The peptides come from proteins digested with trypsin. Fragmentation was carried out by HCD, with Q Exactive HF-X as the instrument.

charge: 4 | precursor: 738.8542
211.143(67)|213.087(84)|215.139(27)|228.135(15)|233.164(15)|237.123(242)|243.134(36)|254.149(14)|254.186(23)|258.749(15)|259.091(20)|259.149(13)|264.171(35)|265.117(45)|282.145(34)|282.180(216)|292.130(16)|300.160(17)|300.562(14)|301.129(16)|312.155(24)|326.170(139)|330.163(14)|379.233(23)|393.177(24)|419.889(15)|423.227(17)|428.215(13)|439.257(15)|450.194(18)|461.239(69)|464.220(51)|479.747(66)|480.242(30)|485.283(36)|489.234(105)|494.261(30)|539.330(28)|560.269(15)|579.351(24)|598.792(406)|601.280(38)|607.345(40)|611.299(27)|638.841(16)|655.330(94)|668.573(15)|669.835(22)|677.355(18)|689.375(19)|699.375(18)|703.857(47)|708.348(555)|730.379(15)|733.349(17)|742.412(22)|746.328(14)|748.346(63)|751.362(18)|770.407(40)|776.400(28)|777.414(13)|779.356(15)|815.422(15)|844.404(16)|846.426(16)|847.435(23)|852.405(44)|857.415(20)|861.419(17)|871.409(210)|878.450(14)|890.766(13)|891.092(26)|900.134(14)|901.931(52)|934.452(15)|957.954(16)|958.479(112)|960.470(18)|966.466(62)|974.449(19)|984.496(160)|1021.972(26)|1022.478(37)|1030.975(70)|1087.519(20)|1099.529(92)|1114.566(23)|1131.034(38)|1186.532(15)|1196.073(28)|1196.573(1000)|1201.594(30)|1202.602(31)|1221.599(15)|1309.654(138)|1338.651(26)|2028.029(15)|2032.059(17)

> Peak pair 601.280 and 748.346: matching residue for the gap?
gap=147.066; residue=phenylalanine (F); residue mass=147.068

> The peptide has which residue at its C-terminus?
Lysine, written K.

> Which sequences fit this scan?
#1 TYQGLESLEEVCVYHSGVPIFHEGMK (99%)

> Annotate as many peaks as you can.
237.123 a2 | 254.149 int. GVP | 265.117 b2 | 312.155 int. LES-H2O | 330.163 int. LES | 393.177 b3 | 428.215 int. QGLE | 450.194 b4 | 464.220 y4 | 479.747 y8^2 | 601.280 y5 | 669.835 y12^2 | 748.346 y6 | 751.362 y13^2 | 779.356 b7 | 844.404 y7-NH3 | 852.405 y15^2 | 861.419 y7 | 901.931 y16^2 | 957.954 y17-NH3^2 | 958.479 y8 | 966.466 y17^2 | 1021.972 y18-H2O^2 | 1022.478 y18-NH3^2 | 1030.975 y18^2 | 1087.519 y19^2 | 1114.566 y10 | 1131.034 y20^2 | 1186.532 y21-H2O^2 | 1201.594 y11 | 1202.602 y11 iso1 | 1338.651 y12

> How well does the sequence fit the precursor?
The mass error is +1.5 ppm, as the calculated m/z is 738.8531.

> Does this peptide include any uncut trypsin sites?
Count: 0.

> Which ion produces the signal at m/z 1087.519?
m/z 1087.519 is identified as y19^2, representing the last 19 residues (LEEVCVYHSGVPIFHEGMK), charge 2+.